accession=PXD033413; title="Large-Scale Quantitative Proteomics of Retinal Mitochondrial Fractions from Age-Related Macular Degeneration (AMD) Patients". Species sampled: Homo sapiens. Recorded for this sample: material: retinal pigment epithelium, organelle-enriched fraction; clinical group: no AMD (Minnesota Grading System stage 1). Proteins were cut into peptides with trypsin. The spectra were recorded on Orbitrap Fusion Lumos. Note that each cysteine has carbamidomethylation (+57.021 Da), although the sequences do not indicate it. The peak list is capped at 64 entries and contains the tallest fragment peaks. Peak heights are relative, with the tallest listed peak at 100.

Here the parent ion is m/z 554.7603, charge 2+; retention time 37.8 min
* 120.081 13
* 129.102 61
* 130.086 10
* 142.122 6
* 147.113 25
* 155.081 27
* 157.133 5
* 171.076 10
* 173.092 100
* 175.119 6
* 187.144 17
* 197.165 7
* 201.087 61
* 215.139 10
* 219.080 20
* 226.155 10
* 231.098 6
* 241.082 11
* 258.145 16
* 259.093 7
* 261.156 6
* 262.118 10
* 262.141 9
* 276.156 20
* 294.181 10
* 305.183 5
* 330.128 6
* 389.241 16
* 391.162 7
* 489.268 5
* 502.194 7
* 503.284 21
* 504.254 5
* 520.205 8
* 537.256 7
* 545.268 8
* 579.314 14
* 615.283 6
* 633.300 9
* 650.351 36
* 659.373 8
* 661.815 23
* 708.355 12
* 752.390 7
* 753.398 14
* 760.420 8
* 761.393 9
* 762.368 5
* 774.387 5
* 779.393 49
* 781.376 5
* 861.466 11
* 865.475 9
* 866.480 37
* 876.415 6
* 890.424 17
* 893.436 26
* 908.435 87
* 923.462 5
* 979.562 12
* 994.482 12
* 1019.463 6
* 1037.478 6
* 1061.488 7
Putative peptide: AEEEFNIEK
Conf.: 99%
Other possibilities: -
Modified residues: none
Theoretical neutral mass: 1107.5084 Da
Bond coverage: 8 of 8
Neutral mass: 1107.506 Da
Stretches of unproven order: none
What each peak is: 147.113 is y1 | 276.156 is y2 | 389.241 is y3 | 503.284 is y4 | 650.351 is y5 | 779.393 is y6 | 908.435 is y7 | 1037.478 is y8 | 201.087 is b2 | 330.128 is b3 | 129.102 is y1-H2O | 130.086 is y1-NH3 | 258.145 is y2-H2O | 762.368 is y6-NH3 | 890.424 is y7-H2O | 1019.463 is y8-H2O | 173.092 is a2 | 231.098 is internal EE-CO | 241.082 is internal EE-H2O | 259.093 is internal EE | 262.118 is internal FN | 391.162 is internal EFN | 520.205 is internal EEFN | 120.081 is imm(F)
Apparently also in the isolation window: DMTTGIVENK/2 at m/z 554.27, with 261.156 is y2 | 489.268 is y4 | 659.373 is y6 | 760.420 is y7 | 861.466 is y8